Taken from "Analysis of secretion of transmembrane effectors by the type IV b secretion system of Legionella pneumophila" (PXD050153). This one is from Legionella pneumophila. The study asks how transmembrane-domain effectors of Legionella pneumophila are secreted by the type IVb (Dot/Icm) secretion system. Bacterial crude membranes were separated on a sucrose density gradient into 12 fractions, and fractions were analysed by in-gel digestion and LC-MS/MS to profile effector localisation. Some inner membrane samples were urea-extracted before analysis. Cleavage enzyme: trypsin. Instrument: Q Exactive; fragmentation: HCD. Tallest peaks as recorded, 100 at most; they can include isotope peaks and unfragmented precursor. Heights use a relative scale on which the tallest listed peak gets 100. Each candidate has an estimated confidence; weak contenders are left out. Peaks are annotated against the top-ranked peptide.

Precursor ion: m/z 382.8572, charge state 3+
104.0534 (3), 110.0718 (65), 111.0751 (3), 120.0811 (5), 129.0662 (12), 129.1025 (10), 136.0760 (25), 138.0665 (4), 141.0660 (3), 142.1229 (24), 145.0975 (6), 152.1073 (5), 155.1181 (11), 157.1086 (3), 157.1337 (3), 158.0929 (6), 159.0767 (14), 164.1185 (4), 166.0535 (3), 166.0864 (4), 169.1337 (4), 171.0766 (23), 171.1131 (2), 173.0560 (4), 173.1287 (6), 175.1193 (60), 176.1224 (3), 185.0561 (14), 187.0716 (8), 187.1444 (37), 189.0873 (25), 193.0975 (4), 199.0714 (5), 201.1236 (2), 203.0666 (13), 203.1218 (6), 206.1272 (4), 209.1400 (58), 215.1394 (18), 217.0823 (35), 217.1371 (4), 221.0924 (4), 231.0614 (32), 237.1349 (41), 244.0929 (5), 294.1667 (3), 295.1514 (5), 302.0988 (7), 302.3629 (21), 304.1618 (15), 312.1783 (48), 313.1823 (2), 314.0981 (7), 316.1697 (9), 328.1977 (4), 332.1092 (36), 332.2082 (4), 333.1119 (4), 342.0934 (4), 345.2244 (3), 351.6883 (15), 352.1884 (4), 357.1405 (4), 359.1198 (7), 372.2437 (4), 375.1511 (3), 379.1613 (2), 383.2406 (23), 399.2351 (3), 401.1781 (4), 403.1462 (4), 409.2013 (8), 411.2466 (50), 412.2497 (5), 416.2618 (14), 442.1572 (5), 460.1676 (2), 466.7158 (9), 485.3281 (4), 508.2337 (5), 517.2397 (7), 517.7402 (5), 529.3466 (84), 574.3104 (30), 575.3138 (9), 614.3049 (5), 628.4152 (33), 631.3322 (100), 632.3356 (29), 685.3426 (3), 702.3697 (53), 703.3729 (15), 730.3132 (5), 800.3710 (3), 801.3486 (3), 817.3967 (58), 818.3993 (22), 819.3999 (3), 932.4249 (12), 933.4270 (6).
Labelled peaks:
ion	m/z
y1 +R	175.12
y2 +H	312.18
y3 +V	411.25
y3(2+)	206.13
y4 +Y	574.31
y5 +G	631.33
y5(2+)	316.17
y6 +A	702.37
y6(2+)	351.69
y7 +D	817.40
y7(2+)	409.20
y8 +D	932.42
y8(2+)	466.72
y9(2+) +T	517.24
b2 +IT	215.14
y1-H2O	157.11
y1-NH3	158.09
y2-H2O	294.17
y2-NH3	295.15
y5-NH3	614.30
y6-NH3	685.34
y7-NH3	800.37
y9-H2O(2+)	508.23
a2	187.14
internal-AG	129.07
internal-DA-CO	159.08
internal-DA	187.07
internal-TD-CO	189.09
internal-GY-CO	193.10
internal-TD-H2O	199.07
internal-DD-CO	203.07
internal-VH-CO	209.14
internal-TD	217.08
internal-GY	221.09
internal-DD	231.06
internal-VH	237.13
internal-DAG	244.09
internal-DDA	302.10
internal-TDD-H2O	314.10
internal-TDD	332.11
internal-DDAG	359.12
internal-TDDA	403.15
Imm-H	110.07
Imm-Y	136.08
Imm-H M+1	111.08
y1 M+1	176.12
y2 M+1	313.18
internal-TDD M+1	333.11
y6(2+) M+1	352.19
y3 M+1	412.25
y9(2+) M+1	517.74
y4 M+1	575.31
y5 M+1	632.34
y6 M+1	703.37
y7 M+1	818.40
y7 M+2	819.40
y8 M+1	933.43
Call: ITDDAGYVHR [99%]
Modified residues: none
Molecular formula: C49H75N15O17
Theoretical neutral mass: 1145.5465 Da
Backbone bonds with an ion: 9 of 9
Precursor neutral mass: 1145.550 Da
Specificity: one end was not made by the enzyme
Residues the ladder does not order: none